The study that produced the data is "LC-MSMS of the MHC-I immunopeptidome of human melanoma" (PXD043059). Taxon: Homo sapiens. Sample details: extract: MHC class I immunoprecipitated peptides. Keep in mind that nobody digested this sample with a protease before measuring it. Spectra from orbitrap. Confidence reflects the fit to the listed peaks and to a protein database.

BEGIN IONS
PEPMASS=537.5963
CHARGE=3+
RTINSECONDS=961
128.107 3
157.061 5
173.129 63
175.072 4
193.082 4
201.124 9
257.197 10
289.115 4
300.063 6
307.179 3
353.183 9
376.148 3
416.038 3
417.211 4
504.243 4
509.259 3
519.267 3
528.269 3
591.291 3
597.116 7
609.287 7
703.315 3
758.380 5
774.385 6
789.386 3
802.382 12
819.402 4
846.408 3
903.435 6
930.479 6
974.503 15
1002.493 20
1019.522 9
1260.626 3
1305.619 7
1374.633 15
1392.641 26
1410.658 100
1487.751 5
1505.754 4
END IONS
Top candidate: SIGGRGSSSGGVKSSGGSS
Estimated probability: 90%
Modified residues: none
Formula: C61H107N23O28
Mass error: +0.9 ppm
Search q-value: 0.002
Protein match: Keratin, type II cytoskeletal 1 (KRT1, P04264)
Protein positions: 612-630
Neutral mass: 1609.767 Da
Annotation: {"173.129": "a2", "175.072": "y2-H2O", "193.082": "y2", "201.124": "b2", "289.115": "y4-H2O", "376.148": "y5-H2O", "609.287": "y7", "789.386": "b9", "846.408": "b10", "903.435": "b11", "974.503": "a12", "1002.493": "b12", "1392.641": "y17-H2O", "1410.658": "y17", "1505.754": "b18"}